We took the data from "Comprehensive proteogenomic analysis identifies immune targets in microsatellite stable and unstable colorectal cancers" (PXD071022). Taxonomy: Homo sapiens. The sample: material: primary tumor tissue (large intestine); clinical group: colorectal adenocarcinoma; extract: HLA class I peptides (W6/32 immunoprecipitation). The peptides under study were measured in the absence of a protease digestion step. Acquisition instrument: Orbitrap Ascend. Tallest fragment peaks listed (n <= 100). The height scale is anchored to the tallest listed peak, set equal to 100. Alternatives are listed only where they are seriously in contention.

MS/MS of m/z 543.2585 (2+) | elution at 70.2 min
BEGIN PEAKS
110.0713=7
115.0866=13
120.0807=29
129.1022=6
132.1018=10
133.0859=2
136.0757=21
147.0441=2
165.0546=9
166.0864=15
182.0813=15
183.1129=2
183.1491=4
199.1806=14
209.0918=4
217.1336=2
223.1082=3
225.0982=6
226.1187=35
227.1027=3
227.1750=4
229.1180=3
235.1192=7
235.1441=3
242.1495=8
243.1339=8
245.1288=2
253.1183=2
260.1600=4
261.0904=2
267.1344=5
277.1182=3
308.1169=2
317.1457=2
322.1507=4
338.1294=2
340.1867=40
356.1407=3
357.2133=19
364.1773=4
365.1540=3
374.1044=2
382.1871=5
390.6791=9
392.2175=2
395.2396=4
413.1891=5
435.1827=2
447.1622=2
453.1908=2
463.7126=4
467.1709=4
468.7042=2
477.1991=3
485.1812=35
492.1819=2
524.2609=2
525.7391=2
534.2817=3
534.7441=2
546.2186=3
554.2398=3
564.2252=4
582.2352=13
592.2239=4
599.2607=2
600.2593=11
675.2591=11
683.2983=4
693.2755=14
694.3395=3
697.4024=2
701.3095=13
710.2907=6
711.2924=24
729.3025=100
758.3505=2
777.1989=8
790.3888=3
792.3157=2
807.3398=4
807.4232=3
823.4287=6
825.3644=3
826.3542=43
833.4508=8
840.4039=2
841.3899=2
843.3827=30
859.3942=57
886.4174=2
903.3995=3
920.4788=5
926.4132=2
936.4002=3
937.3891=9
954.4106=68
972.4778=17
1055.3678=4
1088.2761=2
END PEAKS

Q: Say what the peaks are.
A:
132.1018 y(1)
260.1600 y(2)
357.2133 y(3)
841.3899 y(7)
245.1288 b(2)
382.1871 b(3)
600.2593 b(5)
729.3025 b(6)
365.1540 b(6)^2+
826.3542 b(7)
954.4106 b(8)
242.1495 y(2)-H2O
243.1339 y(2)-NH3
340.1867 y(3)-NH3
364.1773 b(3)-H2O
711.2924 b(6)-H2O
936.4002 b(8)-H2O
937.3891 b(8)-NH3
468.7042 b(8)-H2O^2+
217.1336 a(2)
701.3095 a(6)
926.4132 a(8)
534.7441 p-NH3^2+
209.0918 EP-H2O internal
225.0982 HS internal
226.1187 PQ internal
227.1027 EP internal
235.1192 PH internal
261.0904 ME internal
322.1507 PHS internal
338.1294 HSM-H2O internal
356.1407 HSM internal
453.1908 PHSM internal
485.1812 HSME internal
582.2352 PHSME internal
110.0713 immonium H
120.0807 immonium F

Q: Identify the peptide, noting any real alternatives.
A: FPHSMEPQL (confident, 99%)

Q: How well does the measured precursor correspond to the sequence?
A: The calculated m/z equals 543.2579; accordingly, the error equals +1.2 ppm.